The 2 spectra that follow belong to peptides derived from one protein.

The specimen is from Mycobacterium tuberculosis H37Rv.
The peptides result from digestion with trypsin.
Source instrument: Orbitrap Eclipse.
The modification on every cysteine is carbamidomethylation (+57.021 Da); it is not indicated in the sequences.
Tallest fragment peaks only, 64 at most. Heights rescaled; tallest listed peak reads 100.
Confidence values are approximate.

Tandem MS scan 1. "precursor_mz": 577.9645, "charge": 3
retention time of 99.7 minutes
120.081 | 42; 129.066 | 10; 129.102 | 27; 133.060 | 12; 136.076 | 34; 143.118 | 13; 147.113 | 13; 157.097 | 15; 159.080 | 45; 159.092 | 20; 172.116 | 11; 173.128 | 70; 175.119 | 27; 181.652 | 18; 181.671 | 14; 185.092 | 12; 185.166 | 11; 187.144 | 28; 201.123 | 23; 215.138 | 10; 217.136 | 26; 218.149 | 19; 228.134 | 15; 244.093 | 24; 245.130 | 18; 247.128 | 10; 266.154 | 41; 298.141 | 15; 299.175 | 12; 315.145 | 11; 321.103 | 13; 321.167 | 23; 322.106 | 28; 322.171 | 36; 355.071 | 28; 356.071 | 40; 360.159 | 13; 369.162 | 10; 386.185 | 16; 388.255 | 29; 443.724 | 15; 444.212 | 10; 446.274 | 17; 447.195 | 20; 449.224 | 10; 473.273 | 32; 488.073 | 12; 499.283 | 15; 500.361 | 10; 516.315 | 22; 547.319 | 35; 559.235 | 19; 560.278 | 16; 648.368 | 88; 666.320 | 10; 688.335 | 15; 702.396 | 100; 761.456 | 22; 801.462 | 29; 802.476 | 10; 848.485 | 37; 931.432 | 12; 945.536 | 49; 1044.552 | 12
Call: MLDSLQDQVWQAVAK (prob. 99%)
Annotated peaks: y1-H2O (129.102), y1 (147.113), imm. W (159.092), y2-NH3 (201.123), a2 (217.136), y2 (218.149), b2 (245.130), QAV internal (299.175), b3 (360.159), WQA internal (386.185), y4 (388.255), DSLQ internal (444.212), b4 (447.195), y5-NH3 (499.283), y5 (516.315), b5 (560.278), b6 (688.335), y6 (702.396), y7 (801.462), b8 (931.432), y9 (1044.552)

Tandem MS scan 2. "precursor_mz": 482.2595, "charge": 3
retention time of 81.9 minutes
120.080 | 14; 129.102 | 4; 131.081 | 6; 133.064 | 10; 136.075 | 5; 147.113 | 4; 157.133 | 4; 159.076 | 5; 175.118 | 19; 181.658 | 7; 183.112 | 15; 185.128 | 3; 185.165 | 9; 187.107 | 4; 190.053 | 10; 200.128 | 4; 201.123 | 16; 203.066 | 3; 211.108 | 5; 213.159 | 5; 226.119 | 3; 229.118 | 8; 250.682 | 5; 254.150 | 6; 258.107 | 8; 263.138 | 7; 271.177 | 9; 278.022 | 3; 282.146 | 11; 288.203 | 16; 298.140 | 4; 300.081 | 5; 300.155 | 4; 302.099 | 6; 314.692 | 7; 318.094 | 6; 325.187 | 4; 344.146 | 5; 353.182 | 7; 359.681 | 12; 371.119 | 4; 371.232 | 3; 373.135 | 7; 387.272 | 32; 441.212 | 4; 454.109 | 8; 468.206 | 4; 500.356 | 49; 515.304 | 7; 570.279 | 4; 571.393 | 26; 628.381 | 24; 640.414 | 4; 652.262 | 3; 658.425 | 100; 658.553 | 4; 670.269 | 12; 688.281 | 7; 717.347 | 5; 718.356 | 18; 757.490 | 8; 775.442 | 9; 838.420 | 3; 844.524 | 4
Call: EVAADDSVSAIVLR (prob. 99%)
Annotated peaks: SA-CO internal (131.081), AI-CO internal (157.133), SA internal (159.076), y1 (175.118), AI internal (185.128), IV-CO internal (185.165), SV internal (187.107), a2 (201.123), DS internal (203.066), b2-H2O (211.108), IV internal (213.159), b2 (229.118), y4²⁺ (250.682), AAD internal (258.107), y2-NH3 (271.177), b3-H2O (282.146), y2 (288.203), DDS-H2O internal (300.081), b3 (300.155), ADD internal (302.099), DDS internal (318.094), b4-H2O (353.182), AADD internal (373.135), y3 (387.272), b5-H2O (468.206), y4 (500.356), y5 (571.393), y6-H2O (640.414), y6 (658.425), b7-H2O (670.269), b7 (688.281), y7 (757.490), y8 (844.524)

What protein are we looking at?
Possible protease IV SppA (Endopeptidase IV) (Signal peptide peptidase) (sppA, P95072).

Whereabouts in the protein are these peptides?
MLDSLQDQVWQAVAK (220-234), EVAADDSVSAIVLR (369-382).

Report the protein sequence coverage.
Sequence coverage is 5% (29 of 623 residues).